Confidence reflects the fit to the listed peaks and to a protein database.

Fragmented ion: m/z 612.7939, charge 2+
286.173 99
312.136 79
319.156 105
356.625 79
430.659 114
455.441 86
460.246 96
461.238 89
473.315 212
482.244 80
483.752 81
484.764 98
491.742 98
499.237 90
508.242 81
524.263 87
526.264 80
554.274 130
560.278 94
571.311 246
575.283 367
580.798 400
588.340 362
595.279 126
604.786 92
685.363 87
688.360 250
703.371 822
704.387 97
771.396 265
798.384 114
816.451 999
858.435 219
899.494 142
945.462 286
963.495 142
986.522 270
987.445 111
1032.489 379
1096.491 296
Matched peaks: none made
Proposed peptide: unknown

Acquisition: Digestion enzyme: trypsin. The mass spectrometer used for acquisition was timsTOF Pro.